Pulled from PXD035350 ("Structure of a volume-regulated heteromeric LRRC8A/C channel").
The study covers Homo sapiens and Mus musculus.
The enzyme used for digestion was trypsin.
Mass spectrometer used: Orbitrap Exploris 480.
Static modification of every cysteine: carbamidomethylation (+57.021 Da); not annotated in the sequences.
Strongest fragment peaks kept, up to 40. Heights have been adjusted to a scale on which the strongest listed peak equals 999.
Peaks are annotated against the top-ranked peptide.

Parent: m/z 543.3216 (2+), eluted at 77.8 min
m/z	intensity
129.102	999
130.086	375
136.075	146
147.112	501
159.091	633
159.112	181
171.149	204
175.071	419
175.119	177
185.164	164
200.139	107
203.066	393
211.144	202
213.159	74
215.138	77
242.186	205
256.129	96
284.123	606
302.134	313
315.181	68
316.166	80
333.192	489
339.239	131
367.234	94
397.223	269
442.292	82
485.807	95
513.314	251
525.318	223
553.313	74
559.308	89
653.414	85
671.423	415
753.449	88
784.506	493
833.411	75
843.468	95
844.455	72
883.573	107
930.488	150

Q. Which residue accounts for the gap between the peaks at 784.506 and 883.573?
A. Gap 99.067: valine (V), residue mass 99.068.

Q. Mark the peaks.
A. 147.112: y1 +K, 333.192: y2 +W, 671.423: y5 +KPL, 784.506: y6 +L, 883.573: y7 +V, 442.292: y7^2, 485.807: y8^2 +S, 203.066: b2 +DS, 302.134: b3 +V, 753.449: b7, 129.102: y1-H2O, 130.086: y1-NH3, 315.181: y2-H2O, 316.166: y2-NH3, 525.318: y4-H2O, 284.123: b3-H2O, 175.071: a2, 185.164: internal VL-CO, 211.144: internal PL, 213.159: internal VL, 242.186: internal LK, 339.239: internal LKP, 397.223: internal PLW, 159.091: immonium W

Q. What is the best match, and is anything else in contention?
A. DSVLKPLWK, firm, 99%

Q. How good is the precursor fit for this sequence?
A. Error +0.5 ppm vs. calculated m/z 543.3213.

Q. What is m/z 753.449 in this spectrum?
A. The ion b7 gives the peak at m/z 753.449; it corresponds to the first 7 residues (DSVLKPL), charge 1+.